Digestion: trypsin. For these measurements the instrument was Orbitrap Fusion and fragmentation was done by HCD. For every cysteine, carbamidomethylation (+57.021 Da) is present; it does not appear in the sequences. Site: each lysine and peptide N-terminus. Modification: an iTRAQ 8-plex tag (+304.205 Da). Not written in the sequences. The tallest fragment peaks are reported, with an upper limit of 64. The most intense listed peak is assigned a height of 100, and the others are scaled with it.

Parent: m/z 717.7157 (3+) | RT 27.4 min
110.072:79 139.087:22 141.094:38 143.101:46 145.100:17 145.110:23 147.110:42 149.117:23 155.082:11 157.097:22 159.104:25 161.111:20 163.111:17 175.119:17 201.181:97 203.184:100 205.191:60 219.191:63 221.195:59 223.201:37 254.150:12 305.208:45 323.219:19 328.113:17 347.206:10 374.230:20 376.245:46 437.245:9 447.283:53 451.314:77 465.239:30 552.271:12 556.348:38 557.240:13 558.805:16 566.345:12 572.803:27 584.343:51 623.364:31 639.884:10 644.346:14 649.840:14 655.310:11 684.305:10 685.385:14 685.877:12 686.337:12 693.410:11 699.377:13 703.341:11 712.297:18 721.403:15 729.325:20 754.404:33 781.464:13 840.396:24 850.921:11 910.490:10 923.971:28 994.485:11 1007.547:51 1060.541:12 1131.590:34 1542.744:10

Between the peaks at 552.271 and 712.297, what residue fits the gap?
The observed gap, 160.026, agrees with the residue mass of cysteine (C) with carbamidomethylation, 160.031.

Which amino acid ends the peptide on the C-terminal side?
Lysine (K).

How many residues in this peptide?
A total of 11 residues.

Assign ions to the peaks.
{"y(1) +K": 451.314, "y(2) +D": 566.345, "y(3) +G": 623.364, "y(4) +M": 754.404, "y(6) +GV": 910.490, "y(7) +P": 1007.547, "b(1) +C": 465.239, "b(2) +S": 552.271, "b(3) +C": 712.297, "b(4)²⁺ +K": 572.803, "b(6)²⁺ +PG": 649.840, "b(7)²⁺ +V": 699.377, "b(10)²⁺ +MGD": 850.921, "a(1)": 437.245, "a(3)": 684.305, "internal PGV": 254.150}

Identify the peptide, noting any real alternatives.
CSCKPGVMGDK
Match confidence: 0.99